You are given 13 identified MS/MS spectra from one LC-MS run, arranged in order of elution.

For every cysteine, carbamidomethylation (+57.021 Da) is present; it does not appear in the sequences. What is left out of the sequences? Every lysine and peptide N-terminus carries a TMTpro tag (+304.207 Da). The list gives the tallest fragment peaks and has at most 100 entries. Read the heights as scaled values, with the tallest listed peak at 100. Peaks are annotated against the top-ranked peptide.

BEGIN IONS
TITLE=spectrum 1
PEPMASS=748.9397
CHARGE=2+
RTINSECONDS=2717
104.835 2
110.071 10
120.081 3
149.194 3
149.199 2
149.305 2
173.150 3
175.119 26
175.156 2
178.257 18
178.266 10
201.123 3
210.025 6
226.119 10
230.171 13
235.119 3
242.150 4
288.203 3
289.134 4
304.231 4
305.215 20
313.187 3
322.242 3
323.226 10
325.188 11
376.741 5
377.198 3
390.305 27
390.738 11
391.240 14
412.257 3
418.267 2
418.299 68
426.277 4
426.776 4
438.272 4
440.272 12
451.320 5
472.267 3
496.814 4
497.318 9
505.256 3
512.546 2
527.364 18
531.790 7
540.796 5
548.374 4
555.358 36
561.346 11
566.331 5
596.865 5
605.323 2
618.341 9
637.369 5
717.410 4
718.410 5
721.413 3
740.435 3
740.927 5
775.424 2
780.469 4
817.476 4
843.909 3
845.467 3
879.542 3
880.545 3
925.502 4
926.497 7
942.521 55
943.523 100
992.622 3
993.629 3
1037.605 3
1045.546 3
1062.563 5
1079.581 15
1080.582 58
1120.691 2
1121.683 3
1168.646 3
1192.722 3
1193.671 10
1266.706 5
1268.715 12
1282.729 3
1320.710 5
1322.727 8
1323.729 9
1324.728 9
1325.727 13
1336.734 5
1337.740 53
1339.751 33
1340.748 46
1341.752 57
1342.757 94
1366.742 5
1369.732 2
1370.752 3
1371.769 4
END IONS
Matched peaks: 110.071: Imm-H, 175.119: y1, 289.134: y2-NH3, 305.215: intact tag, 313.187: internal LQA, 325.188: internal PQV, 377.198: y3, 390.305: a1, 412.257: internal VLQA, 418.299: b1, 438.272: internal PQVL, 440.272: b5^2+, 496.814: b6^2+, 505.256: y4, 527.364: a2, 555.358: b2, 566.331: internal PQVLQ, 618.341: y5, 637.369: internal PQVLQA, 717.410: y6, 780.469: b4, 845.467: y7, 879.542: b5, 880.545: b5 isotope, 925.502: y8-NH3, 942.521: y8, 992.622: b6, 993.629: b6 isotope, 1062.563: y9-NH3, 1079.581: y9, 1120.691: b7
Ranked matches:
1) LHPQVLQAMR - 99%
Monoisotopic mass: 1495.8618 Da
Measured neutral mass: 1495.865 Da

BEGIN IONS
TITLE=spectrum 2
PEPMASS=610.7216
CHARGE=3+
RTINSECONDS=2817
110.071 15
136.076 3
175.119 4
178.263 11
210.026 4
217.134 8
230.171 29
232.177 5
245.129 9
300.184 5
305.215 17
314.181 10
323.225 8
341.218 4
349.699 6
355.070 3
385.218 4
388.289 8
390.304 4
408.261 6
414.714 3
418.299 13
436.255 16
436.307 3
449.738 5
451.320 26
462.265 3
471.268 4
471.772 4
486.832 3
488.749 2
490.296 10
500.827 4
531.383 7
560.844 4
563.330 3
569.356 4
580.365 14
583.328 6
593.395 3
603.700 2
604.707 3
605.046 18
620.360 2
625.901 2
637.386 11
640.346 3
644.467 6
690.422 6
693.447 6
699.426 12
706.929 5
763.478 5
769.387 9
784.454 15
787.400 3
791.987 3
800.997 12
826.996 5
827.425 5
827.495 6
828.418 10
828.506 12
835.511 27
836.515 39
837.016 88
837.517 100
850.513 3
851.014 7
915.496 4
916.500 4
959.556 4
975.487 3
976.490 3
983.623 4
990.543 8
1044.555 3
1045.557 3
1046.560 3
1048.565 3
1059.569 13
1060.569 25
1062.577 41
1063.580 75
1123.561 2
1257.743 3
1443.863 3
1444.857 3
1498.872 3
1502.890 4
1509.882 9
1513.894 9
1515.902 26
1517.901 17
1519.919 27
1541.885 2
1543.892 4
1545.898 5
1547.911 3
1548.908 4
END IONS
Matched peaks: 110.071: Imm-H, 305.215: intact tag, 390.304: a1, 418.299: b1, 436.307: b5^2+, 451.320: y1, 471.268: y5-H2O^2+, 471.772: y5-H2O^2+ isotope, 500.827: b6^2+, 531.383: b2, 560.844: b7-NH3^2+, 569.356: b7^2+, 580.365: y2, 605.046: precursor-NH3^3+, 625.901: b8^2+, 644.467: b3, 690.422: b9^2+, 693.447: y3, 706.929: y9^2+, 959.556: y5, 983.623: b6-NH3
Ranked matches:
1) LIIAREHIEK - 99%
Monoisotopic mass: 1829.1384 Da
Measured neutral mass: 1829.143 Da

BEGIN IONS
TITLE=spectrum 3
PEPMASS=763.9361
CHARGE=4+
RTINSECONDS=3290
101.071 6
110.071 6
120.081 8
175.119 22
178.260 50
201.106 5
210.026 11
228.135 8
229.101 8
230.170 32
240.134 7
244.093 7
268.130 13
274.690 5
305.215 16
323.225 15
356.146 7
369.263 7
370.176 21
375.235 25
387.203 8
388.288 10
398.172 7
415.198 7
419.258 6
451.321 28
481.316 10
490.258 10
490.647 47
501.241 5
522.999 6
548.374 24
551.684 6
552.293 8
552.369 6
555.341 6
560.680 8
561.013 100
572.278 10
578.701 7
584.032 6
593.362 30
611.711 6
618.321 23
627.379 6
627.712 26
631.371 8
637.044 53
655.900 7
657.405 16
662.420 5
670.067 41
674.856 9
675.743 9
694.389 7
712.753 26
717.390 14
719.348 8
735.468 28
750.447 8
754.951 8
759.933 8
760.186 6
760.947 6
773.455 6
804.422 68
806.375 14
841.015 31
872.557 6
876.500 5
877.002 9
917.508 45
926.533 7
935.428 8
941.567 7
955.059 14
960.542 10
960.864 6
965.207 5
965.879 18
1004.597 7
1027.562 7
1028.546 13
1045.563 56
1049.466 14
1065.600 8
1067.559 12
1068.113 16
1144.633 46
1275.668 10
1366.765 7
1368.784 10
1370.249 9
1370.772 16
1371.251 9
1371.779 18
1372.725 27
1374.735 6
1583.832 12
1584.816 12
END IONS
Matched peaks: 101.071: Imm-Q, 175.119: y1, 201.106: internal PM-CO, 228.135: internal VQ, 229.101: internal PM, 244.093: internal QD, 305.215: intact tag, 369.263: b1^2+, 375.235: y3, 490.258: y4, 490.647: b5^3+, 522.999: b6^3+, 561.013: b7^3+, 593.362: b8^3+, 618.321: y5, 637.044: b9^3+, 670.067: b10^3+, 712.753: b11^3+, 717.390: y6, 735.468: b5^2+, 750.447: b12^3+, 804.422: y7, 841.015: b7^2+, 917.508: y8, 926.533: b17^3+, 955.059: b9^2+, 1004.597: b10^2+, 1027.562: y9-H2O, 1028.546: y9-NH3, 1045.563: y9, 1144.633: y10, 1275.668: y11, 1372.725: y12, 1583.832: y14
Ranked matches:
1) KGNKEPNPMVQLSVQDVTR - 90%
Monoisotopic mass: 3051.7321 Da
Measured neutral mass: 3051.715 Da

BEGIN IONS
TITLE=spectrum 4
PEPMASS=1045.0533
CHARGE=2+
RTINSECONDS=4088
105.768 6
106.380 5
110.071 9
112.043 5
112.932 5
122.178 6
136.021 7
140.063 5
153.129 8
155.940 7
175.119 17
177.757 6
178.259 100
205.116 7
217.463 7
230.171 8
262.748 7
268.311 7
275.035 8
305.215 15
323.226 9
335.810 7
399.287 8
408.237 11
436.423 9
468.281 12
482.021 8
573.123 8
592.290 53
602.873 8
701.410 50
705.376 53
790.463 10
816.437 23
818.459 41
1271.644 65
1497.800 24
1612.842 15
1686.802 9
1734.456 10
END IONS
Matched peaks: 110.071: Imm-H, 175.119: y1, 305.215: intact tag, 408.237: y3-NH3, 592.290: b3, 701.410: y5, 705.376: b4, 790.463: a5, 816.437: y6, 818.459: b5, 1271.644: y11, 1497.800: y13, 1612.842: y14
Ranked matches:
1) GDDLLPAGTEDYIHIR - 90%
Monoisotopic mass: 2088.0812 Da
Measured neutral mass: 2088.092 Da

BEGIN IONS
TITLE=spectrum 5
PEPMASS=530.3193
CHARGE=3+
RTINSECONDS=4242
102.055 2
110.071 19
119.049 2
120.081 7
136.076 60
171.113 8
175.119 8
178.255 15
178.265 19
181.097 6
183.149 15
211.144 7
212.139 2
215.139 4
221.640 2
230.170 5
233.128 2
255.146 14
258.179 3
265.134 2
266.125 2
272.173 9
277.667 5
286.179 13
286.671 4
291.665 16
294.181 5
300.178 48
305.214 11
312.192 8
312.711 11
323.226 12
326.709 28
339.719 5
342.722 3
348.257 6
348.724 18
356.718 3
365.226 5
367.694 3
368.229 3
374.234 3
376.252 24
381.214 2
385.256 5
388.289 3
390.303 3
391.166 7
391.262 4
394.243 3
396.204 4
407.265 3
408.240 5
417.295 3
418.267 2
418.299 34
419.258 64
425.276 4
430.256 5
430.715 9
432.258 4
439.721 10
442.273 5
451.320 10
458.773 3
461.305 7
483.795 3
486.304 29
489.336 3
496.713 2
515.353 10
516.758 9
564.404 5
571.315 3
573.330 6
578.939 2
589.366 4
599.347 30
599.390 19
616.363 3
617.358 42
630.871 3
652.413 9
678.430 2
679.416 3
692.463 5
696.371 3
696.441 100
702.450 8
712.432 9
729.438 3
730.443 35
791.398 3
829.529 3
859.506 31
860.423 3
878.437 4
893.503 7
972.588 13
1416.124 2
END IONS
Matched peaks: 136.076: Imm-Y, 175.119: y1, 183.149: internal PL-CO, 211.144: internal PL, 215.139: internal TI, 255.146: y2-NH3, 272.173: y2, 294.181: internal PTI-H2O, 305.214: intact tag, 312.192: internal PTI, 339.719: y6-H2O^2+, 348.724: y6^2+, 368.229: y3-NH3, 385.256: y3, 391.262: a1, 419.258: b1, 425.276: internal PLTL, 430.256: y7^2+, 486.304: y4, 589.366: a3, 599.347: b3-H2O, 599.390: y5, 617.358: b3, 678.430: y6-H2O, 679.416: y6-NH3, 696.441: y6, 702.450: a4, 712.432: b4-H2O, 730.443: b4, 859.506: y7, 893.503: b5, 972.588: y8
Ranked matches:
1) NPTIYPLTLPR - 99%
Monoisotopic mass: 1587.9309 Da
Measured neutral mass: 1587.936 Da

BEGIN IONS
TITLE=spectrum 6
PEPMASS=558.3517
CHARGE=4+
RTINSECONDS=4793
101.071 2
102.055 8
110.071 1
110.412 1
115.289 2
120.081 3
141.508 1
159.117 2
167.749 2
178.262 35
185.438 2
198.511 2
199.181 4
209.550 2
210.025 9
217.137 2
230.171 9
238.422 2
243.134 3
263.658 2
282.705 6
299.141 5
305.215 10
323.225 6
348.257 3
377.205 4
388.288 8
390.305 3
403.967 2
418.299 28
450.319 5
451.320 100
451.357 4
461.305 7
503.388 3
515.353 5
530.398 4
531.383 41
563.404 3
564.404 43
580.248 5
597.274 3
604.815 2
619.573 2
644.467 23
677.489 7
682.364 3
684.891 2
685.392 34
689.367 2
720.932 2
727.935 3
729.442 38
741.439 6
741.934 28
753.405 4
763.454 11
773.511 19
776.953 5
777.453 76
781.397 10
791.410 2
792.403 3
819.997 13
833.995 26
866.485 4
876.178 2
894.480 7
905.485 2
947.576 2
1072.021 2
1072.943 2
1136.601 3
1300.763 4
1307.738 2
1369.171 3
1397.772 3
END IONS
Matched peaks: 102.055: Imm-E, 243.134: internal LE, 282.705: y2^2+, 305.215: intact tag, 390.305: a1, 418.299: b1, 451.320: y1, 503.388: a2, 531.383: b2, 564.404: y2, 597.274: internal PNNRD, 644.467: b3, 677.489: y3, 685.392: b9^2+, 720.932: y10-NH3^2+, 729.442: y10^2+, 741.934: b10^2+, 773.511: b4, 777.453: b11^2+, 833.995: b12^2+
Ranked matches:
1) LILEPNNRDIALLK - 99%
Monoisotopic mass: 2229.3706 Da
Measured neutral mass: 2229.378 Da

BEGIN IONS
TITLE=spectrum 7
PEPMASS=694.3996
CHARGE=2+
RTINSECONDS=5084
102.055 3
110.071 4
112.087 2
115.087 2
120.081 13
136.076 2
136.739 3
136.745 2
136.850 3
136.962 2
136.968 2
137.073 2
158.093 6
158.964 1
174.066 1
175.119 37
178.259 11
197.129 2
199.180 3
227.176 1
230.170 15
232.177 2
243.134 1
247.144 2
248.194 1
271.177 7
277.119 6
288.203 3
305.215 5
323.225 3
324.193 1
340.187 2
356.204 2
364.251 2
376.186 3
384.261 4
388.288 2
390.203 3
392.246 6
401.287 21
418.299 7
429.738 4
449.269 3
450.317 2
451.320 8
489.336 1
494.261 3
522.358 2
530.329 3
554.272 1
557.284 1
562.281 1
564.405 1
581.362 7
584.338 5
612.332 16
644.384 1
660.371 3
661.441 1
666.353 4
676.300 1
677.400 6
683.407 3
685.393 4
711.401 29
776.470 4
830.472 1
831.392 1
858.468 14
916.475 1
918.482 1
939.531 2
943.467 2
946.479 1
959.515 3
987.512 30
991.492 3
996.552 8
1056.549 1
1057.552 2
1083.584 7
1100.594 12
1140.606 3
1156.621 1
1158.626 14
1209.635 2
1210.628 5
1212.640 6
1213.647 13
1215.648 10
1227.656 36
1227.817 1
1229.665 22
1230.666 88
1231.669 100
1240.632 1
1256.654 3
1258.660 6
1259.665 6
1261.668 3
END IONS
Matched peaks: 102.055: Imm-E, 112.087: Imm-R-NH3, 120.081: Imm-F, 136.076: Imm-Y, 158.093: y1-NH3, 175.119: y1, 271.177: y2-NH3, 288.203: y2, 305.215: intact tag, 364.251: a1, 376.186: internal VFE, 384.261: y3-NH3, 390.203: internal FEL, 392.246: b1, 401.287: y3, 449.269: b2, 530.329: y4, 584.338: a3, 612.332: b3, 660.371: y5-NH3, 677.400: y5, 683.407: a4, 685.393: precursor-H2O^2+, 711.401: b4, 776.470: y6, 830.472: a5, 858.468: b5, 939.531: y7, 959.515: a6, 987.512: b6, 996.552: y8, 1100.594: b7
Ranked matches:
1) SGYVFELLR - 99%
Monoisotopic mass: 1386.7832 Da
Measured neutral mass: 1386.785 Da

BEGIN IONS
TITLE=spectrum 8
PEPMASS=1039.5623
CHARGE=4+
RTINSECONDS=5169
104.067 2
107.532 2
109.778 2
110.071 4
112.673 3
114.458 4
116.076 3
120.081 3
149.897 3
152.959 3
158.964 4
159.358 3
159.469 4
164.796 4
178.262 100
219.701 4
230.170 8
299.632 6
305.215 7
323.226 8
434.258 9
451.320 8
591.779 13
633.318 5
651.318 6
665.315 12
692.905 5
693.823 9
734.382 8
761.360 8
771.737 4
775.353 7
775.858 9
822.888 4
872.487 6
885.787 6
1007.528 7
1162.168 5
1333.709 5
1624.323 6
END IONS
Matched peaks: 110.071: Imm-H, 120.081: Imm-F, 305.215: intact tag, 434.258: b1, 451.320: y1, 591.779: b7^2+, 665.315: b8^2+, 692.905: y6^2+, 693.823: b9^2+, 734.382: b3, 775.353: b10^2+, 775.858: b10^2+ isotope, 822.888: b11-H2O^2+, 872.487: y9^2+, 1162.168: y11^2+
Ranked matches:
1) EYHYGNNFGYIVAFKPFDGEEWKK - 90%
Monoisotopic mass: 4154.2048 Da
Measured neutral mass: 4154.220 Da

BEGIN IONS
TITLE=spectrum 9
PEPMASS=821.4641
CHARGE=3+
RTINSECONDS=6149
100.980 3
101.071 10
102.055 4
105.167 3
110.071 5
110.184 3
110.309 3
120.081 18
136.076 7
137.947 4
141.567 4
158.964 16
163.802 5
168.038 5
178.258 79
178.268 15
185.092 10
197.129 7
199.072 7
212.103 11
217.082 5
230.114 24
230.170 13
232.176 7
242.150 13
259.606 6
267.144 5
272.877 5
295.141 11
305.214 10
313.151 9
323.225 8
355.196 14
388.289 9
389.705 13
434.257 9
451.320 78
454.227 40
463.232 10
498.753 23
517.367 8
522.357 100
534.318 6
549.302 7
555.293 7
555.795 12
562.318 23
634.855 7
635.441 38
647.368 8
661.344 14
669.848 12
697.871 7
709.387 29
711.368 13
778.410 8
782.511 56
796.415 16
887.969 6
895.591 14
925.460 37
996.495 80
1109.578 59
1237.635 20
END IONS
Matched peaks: 101.071: Imm-Q, 102.055: Imm-E, 120.081: Imm-F, 199.072: internal SE-H2O, 212.103: internal QT-H2O, 217.082: internal SE, 230.114: internal QT, 242.150: internal LQ, 305.214: intact tag, 434.257: b1, 451.320: y1, 522.357: y2, 534.318: a2, 562.318: b2, 635.441: y3, 709.387: b3, 778.410: b4-H2O, 782.511: y4, 796.415: b4, 895.591: y5, 925.460: b5, 996.495: b6, 1109.578: b7, 1237.635: b8
Ranked matches:
1) EQFSEALQTTQIFLAK - 99%
Monoisotopic mass: 2461.3714 Da
Measured neutral mass: 2461.370 Da

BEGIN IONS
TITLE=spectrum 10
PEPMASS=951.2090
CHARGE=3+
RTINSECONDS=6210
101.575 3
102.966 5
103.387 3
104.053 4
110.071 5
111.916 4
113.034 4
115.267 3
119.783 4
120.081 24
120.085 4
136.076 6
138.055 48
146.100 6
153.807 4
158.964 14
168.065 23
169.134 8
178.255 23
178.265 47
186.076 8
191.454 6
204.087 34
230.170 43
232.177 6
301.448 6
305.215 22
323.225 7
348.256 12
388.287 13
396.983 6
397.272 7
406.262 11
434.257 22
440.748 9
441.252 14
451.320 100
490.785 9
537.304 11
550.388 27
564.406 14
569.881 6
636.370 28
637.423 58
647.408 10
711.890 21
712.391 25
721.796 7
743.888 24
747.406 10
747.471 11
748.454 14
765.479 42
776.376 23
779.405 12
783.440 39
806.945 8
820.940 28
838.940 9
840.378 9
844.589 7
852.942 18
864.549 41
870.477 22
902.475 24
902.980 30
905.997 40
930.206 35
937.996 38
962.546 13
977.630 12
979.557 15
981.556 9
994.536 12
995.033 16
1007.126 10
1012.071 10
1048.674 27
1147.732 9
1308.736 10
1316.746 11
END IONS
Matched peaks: 104.053: Imm-M, 120.081: Imm-F, 305.215: intact tag, 406.262: a1, 434.257: b1, 451.320: y1, 550.388: y2, 637.423: y3, 647.408: internal DVK, 743.888: b8^2+, 747.471: y4-H2O, 748.454: y4-NH3, 765.479: y4, 776.376: b5-CH4SO, 779.405: b9^2+, 840.378: b5, 852.942: b10^2+, 864.549: y5, 902.475: b11^2+, 902.980: b11^2+ isotope, 937.996: b12^2+, 977.630: y6, 994.536: b13^2+, 995.033: b13^2+ isotope, 1048.674: y7, 1147.732: y8
Ranked matches:
1) EM(ox)SGDVKDAFVAIVQSVK - 99%
Monoisotopic mass: 2850.5983 Da
Measured neutral mass: 2850.605 Da

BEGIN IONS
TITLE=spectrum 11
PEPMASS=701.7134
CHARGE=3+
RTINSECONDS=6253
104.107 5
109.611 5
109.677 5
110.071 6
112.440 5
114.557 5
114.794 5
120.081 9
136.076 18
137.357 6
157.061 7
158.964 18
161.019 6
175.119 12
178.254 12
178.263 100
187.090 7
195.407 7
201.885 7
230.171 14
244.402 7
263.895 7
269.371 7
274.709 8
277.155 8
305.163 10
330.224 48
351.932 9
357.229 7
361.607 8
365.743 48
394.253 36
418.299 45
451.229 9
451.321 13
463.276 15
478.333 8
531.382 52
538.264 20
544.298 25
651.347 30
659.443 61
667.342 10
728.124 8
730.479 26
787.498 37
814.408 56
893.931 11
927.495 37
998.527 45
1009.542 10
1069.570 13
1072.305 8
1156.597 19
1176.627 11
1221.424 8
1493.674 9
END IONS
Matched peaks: 120.081: Imm-F, 136.076: Imm-Y, 277.155: internal IY, 305.163: y2-NH3, 418.299: b1, 451.229: y3, 531.382: b2, 538.264: y4, 651.347: y5, 659.443: b3, 730.479: b4, 787.498: b5, 814.408: y6, 927.495: y7, 998.527: y8, 1069.570: y9, 1156.597: y10, 1176.627: b9
Ranked matches:
1) IIQAGCSAAIYLSERF - 99%
Monoisotopic mass: 2102.1155 Da
Measured neutral mass: 2102.118 Da

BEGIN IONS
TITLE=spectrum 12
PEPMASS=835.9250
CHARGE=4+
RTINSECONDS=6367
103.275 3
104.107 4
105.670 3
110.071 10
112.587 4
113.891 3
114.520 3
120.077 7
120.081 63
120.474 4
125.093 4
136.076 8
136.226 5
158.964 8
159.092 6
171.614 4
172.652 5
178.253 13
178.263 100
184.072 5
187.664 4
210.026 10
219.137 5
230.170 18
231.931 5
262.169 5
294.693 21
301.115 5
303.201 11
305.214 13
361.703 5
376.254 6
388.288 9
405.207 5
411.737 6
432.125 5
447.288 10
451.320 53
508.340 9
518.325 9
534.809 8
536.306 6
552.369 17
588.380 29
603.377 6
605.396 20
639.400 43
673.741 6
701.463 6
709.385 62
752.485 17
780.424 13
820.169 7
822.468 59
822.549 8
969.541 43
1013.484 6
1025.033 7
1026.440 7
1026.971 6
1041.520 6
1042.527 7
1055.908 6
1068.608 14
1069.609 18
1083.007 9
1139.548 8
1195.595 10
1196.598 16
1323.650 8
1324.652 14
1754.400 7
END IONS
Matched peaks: 110.071: Imm-H, 120.081: Imm-F, 136.076: Imm-Y, 294.693: y2^2+, 305.214: intact tag, 451.320: y1, 518.325: b2, 588.380: y2, 701.463: y3, 780.424: b4, 1025.033: y14^2+, 1042.527: b6, 1083.007: b15^2+, 1139.548: b16^2+
Ranked matches:
1) NVFDFDSYNNDMREILM(ox)NTLHK - 90%
Monoisotopic mass: 3339.6513 Da
Measured neutral mass: 3339.671 Da

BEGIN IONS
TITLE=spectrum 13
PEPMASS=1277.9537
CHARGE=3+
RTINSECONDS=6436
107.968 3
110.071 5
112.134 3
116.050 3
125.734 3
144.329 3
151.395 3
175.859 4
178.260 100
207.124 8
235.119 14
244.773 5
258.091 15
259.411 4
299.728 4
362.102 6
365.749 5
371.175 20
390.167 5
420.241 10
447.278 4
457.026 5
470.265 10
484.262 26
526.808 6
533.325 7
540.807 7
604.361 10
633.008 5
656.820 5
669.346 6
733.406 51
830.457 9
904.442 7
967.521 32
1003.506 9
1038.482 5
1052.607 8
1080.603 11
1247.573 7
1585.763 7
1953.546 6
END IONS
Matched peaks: 110.071: Imm-H, 207.124: internal PH-CO, 235.119: internal PH, 258.091: internal PC, 371.175: internal IPC, 390.167: internal PEY, 420.241: b1, 484.262: b6^2+, 533.325: b2, 540.807: b7^2+, 604.361: b3, 669.346: b9^2+, 733.406: b4, 830.457: b5, 904.442: y8, 967.521: b6, 1003.506: y9, 1052.607: a7, 1080.603: b7, 1247.573: y11, 1585.763: y14
Ranked matches:
1) DIAEPHIPCLMPEYFEPQIEDVSEAALEER - 90%
Monoisotopic mass: 3830.8344 Da
Measured neutral mass: 3830.839 Da

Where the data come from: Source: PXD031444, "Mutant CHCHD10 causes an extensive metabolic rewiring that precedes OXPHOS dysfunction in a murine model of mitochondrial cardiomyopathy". This sample is of Mus musculus origin. Recorded for this sample: material: heart. The protein sample was treated with trypsin for digestion. The instrument in this experiment was Orbitrap Fusion Lumos; ions were fragmented by HCD.